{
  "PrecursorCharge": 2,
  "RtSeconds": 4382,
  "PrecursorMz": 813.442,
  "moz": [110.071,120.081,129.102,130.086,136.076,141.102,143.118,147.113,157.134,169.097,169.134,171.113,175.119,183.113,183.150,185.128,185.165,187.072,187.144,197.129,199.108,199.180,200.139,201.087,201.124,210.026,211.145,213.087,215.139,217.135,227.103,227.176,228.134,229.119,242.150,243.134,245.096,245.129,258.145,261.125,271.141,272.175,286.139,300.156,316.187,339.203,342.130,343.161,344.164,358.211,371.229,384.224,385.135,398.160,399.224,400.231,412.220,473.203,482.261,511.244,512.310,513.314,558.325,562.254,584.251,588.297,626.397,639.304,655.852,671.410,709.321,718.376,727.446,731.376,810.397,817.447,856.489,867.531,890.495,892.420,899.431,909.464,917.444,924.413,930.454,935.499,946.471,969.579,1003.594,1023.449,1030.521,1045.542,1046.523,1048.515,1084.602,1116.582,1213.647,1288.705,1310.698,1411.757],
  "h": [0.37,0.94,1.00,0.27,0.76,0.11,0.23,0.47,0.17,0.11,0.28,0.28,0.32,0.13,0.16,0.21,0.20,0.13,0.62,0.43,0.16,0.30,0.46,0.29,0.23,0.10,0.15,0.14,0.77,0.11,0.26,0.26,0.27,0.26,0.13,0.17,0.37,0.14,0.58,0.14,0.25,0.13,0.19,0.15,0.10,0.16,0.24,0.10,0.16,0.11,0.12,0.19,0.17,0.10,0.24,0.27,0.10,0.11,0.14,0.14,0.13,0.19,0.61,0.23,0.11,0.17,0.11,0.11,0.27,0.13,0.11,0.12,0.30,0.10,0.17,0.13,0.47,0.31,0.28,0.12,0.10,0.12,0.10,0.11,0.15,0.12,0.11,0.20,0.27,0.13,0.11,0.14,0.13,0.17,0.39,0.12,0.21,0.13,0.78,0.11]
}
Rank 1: TLTPEDIETLLGAPR (prob. 99%)
Monoisotopic mass: 1624.8672 Da
Backbone bonds with an ion: 12 of 14
Source protein: Lon protease (lon, A0A857DM85)
Precursor neutral mass: 1624.869 Da
Fragment matches: 1310.698 [y12] | 215.139 [b2] | 187.144 [a2] | 856.489 [y8] | 197.129 [b2-H2O] | 1084.602 [y10] | 175.119 [y1] | 727.446 [y7] | 655.852 [y12++] | 400.231 [y4] | 342.130 [int. PED] | 1213.647 [y11] | 969.579 [y9] | 513.314 [y5] | 339.203 [int. LGAP] | 272.175 [y2] | 242.150 [int. LGA] | 626.397 [y6] | 639.304 [b6-H2O] | 1411.757 [y13] | 899.431 [b8] | 316.187 [b3]

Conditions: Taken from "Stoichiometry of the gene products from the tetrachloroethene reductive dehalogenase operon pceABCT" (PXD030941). Organism(s): Dehalobacter restrictus. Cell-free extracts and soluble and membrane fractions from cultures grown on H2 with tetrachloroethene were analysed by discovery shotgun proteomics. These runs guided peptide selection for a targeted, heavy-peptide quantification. The protease used was trypsin. The instrument in this experiment was Orbitrap Exploris 480; ions were fragmented by HCD.